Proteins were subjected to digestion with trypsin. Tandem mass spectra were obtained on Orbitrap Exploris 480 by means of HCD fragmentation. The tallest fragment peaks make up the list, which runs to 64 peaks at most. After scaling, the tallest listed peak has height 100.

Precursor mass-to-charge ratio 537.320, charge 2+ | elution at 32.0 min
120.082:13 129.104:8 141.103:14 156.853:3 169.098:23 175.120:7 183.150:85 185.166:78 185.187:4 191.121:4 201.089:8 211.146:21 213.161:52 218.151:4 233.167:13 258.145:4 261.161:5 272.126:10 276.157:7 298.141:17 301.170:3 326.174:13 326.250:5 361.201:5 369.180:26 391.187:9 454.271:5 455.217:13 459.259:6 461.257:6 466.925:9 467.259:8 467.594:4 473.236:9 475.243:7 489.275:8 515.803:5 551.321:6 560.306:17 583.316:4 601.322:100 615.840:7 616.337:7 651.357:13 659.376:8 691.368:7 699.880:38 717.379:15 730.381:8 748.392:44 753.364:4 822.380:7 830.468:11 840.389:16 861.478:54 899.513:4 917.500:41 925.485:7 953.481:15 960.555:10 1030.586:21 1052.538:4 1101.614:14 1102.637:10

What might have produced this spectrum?
IVIFPLDEK (prob. 0.99)

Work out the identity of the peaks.
immonium F at 120.082, y1-H2O at 129.104, a2 at 185.166, b2 at 213.161, y2-H2O at 258.145, y2 at 276.157, y5++ at 301.170, internal PLD at 326.174, b3 at 326.250, y3 at 391.187, internal PLDE at 455.217, y5-H2O at 583.316, y5 at 601.322, y6-H2O at 730.381, y6 at 748.392, y7 at 861.478, y8 at 960.555

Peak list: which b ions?
b2 and b3.

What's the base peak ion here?
You are looking at y5 at m/z 601.322, which corresponds to the last 5 residues (PLDEK), charge 1+.